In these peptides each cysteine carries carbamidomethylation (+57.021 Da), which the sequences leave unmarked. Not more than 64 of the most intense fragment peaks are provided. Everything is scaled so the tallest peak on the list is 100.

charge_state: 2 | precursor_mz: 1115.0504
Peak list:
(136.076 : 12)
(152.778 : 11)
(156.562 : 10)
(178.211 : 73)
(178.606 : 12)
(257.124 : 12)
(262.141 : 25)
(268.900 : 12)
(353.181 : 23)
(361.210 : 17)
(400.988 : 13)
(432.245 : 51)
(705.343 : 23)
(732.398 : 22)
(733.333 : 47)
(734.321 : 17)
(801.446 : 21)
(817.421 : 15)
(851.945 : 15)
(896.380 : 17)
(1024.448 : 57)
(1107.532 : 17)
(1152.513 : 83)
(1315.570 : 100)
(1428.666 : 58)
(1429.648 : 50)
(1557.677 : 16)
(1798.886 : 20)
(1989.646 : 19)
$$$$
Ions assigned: {"y(2)": 262.141, "y(3)": 361.210, "y(4)": 432.245, "y(7)": 801.446, "y(13)^2": 817.421, "b(3)": 353.181, "b(6)": 733.333, "b(7)": 896.380, "b(8)": 1024.448, "b(9)": 1152.513, "b(10)": 1315.570, "b(11)": 1428.666, "QQ internal": 257.124, "imm Y": 136.076}
Best hit: [Gln->pyro-Glu]-QLQDQHYQQYIQQLAVDK
Est. probability: 0.99
Competing matches: n/a
Modified residues: cyclisation to pyroglutamate on the N-terminus
Monoisotopic mass: 2228.0862 Da
Share of listed intensity explained: 62%
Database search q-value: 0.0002
Protein match: Golgi resident protein GCP60 isoform X1 (LOC113496039, A0A7E5VRJ0)
Location: 214-231
Protein's organism: Trichoplusia ni
Residues the ladder does not order: Q1-Q3, D4-Q5, Q12-L14, D17-K18

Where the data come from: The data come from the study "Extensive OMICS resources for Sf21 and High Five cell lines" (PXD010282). Species listed for the study: Spodoptera frugiperda and Trichoplusia ni. Recorded for this sample: strain: High Five; material: cells; extract: tryptic peptides, high pH reversed-phase prefractionated; method: MaxQuant Andromeda peak list, HCD FTMS. Digestion: trypsin. Peaks come from MaxQuant's processed lists, in which most multiply charged fragments are given as 1+.